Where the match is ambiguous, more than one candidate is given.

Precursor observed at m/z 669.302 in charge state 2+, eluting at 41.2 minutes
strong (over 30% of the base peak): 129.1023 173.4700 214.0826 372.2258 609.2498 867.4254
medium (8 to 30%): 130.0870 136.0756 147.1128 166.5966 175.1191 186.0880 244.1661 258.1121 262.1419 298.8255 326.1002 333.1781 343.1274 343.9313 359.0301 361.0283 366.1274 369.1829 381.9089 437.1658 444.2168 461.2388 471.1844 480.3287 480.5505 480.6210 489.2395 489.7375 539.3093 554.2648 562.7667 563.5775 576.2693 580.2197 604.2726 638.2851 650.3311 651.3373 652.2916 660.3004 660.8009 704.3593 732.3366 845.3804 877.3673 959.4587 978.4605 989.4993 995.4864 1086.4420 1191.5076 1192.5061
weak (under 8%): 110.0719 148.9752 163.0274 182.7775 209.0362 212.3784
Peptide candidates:
  [+27.9949]-NAEQYKDQADK 90%
PTMs: formylation on the N-terminus | Formula: C55H84N16O23 | Intensity explained: 47% | Cleavages seen: 9 of 10 | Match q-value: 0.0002 | Taxon: Homo sapiens | Observed mass: 1336.589 Da
Annotated peaks: 129.1023 is y1-18, 130.0870 is y1-17, 136.0756 is immonium Y, 147.1128 is y1, 186.0880 is a2, 214.0826 is b2, 258.1121 is internal EQ, 262.1419 is y2, 326.1002 is b3-17, 333.1781 is y3, 343.1274 is b3, 444.2168 is y4-17, 461.2388 is y4, 471.1844 is b4, 489.2395 is y8-18^2+, 489.7375 is y8-17^2+, 562.7667 is y9^2+, 576.2693 is y5, 660.3004 is prec-18^2+, 660.8009 is prec-17^2+, 704.3593 is y6, 867.4254 is y7, 877.3673 is b7, 978.4605 is y8-17, 995.4864 is y8, 1191.5076 is b10, 1192.5061 is b10 iso1

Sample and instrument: Sample from Homo sapiens. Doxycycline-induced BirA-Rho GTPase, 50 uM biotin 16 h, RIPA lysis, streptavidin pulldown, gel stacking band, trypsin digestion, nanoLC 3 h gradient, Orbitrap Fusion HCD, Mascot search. Sample conditions: material: immortalized podocytes, streptavidin pulldown; treatment: BioID bait Cdc42; genotype: wild type. Protein digestion was performed with trypsin. The instrument was Orbitrap Fusion.